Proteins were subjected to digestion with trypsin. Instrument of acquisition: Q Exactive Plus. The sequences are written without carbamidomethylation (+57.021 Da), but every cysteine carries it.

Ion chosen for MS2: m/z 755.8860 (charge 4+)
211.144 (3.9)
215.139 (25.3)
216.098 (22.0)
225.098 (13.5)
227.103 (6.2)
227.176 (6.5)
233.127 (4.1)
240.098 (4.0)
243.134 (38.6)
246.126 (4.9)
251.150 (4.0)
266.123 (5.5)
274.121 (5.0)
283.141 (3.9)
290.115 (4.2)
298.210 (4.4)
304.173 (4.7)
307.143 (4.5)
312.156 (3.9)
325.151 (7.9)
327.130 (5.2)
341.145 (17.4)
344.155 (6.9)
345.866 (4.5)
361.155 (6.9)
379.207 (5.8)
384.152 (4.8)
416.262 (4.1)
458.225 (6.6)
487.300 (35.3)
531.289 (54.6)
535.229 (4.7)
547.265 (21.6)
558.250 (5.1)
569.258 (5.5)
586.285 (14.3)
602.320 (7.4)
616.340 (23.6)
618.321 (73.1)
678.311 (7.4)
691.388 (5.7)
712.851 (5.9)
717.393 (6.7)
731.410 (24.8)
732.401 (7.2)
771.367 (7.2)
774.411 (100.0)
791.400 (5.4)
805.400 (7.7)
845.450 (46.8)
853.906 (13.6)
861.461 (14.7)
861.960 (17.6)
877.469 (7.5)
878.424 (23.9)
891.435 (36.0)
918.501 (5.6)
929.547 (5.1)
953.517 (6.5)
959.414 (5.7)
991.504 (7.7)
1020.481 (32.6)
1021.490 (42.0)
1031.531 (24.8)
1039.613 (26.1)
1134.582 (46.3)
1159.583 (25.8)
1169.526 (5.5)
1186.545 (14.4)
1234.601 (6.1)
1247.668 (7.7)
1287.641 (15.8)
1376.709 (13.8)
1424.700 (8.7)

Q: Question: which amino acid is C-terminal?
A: That is arginine (R).

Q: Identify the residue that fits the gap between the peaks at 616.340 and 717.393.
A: Subtraction gives 101.053, which matches the residue mass of threonine (T) (101.048).

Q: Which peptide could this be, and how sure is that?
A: LESQQGQSQEALLALHQQWAGTEAQLR (0.99)

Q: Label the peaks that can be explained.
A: 416.262 (y3 +QLR) | 487.300 (y4 +A) | 616.340 (y5 +E) | 717.393 (y6 +T) | 774.411 (y7 +G) | 845.450 (y8 +A) | 1031.531 (y9 +W) | 1159.583 (y10 +Q) | 1287.641 (y11 +Q) | 1424.700 (y12 +H) | 712.851 (y12^2+) | 861.461 (y15^2+ +LAL) | 953.517 (y17^2+ +AL) | 243.134 (b2 +LE) | 458.225 (b4 +SQ) | 586.285 (b5 +Q) | 771.367 (b7 +GQ) | 1186.545 (b11) | 312.156 (b3-18) | 569.258 (b5-17) | 1169.526 (b11-17) | 215.139 (a2) | 344.155 (internal SQQ) | 379.207 (internal LHQ) | 861.960 (y15^2+ M+1)

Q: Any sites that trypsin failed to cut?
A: Zero missed sites.

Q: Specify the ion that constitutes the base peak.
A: mz=774.411; ion=y7; description=the last 7 residues (GTEAQLR), charge 1+